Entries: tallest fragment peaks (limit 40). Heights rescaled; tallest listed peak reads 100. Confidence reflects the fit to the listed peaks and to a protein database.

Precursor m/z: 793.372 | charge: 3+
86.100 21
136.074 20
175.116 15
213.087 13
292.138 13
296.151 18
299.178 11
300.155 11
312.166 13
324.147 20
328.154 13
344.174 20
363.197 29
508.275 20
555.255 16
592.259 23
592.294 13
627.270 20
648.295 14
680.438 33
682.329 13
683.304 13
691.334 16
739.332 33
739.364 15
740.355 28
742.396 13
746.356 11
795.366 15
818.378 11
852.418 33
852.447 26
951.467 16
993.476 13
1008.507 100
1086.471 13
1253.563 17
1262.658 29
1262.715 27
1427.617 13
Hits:
1. YGLGYQLC[Carbamidomethyl]DNSVGVLFNDSTR, 90%
Modified residues: carbamidomethylation on C8
Formula: C103H156N28O35S
Monoisotopic mass: 2377.1009 Da
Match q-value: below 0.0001
Protein match: Serine/threonine-protein kinase PLK1 (PLK1, P53350)
Location: 421-441
Species: Homo sapiens
Observed mass: 2377.094 Da
Order taken from the database: Y1-V12, N17-D18, S19-T20
Assigned peaks: 136.074 (imm. Y), 175.116 (y1), 363.197 (y3), 592.259 (y5), 739.332 (y6), 852.418 (y7), 1008.507 (y9), 1427.617 (b13)

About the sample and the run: organism=Homo sapiens. Experimental condition: strain: induced pluripotent stem cell line 606A1, passage 46; material: cell lysate. Digestion enzyme: trypsin. MS instrument: TripleTOF 5600.